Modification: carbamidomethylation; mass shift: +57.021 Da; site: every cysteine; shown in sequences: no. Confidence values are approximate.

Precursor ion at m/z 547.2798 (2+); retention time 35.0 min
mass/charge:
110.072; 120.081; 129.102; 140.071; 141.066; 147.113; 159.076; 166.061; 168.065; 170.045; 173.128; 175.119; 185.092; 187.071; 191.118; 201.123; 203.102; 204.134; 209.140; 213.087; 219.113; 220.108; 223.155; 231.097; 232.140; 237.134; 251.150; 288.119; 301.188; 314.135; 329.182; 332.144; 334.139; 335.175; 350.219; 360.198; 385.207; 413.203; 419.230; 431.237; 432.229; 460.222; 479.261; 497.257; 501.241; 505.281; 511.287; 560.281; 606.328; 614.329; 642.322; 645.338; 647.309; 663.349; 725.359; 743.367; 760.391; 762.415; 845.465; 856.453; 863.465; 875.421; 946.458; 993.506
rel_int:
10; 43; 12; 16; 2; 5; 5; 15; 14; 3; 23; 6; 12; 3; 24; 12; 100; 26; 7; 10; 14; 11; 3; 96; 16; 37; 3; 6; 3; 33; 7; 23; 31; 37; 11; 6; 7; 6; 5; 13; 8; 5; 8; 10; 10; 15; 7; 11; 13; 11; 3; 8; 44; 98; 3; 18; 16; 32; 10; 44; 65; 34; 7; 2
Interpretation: TETVGTGIMGK
Estimated confidence: very high, 99%
Modifications: none
Protein's organism: Homo sapiens
Stretches of unproven order: T1-E2, G7-I8
Peak identities:
147.11: y1 +K
204.13: y2 +G
335.18: y3 +M
505.28: y5 +GI
606.33: y6 +T
663.35: y7 +G
762.42: y8 +V
863.47: y9 +T
231.10: b2 +TE
332.14: b3 +T
129.10: y1-18
431.24: y4-17
645.34: y7-18
213.09: b2-18
314.14: b3-18
413.20: b4-18
203.10: a2
141.07: internal GT-18
159.08: internal GT
173.13: internal TV-28
201.12: internal TV
329.18: internal GTGI

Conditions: Sample organism: Homo sapiens. The peptide ions were fragmented by HCD.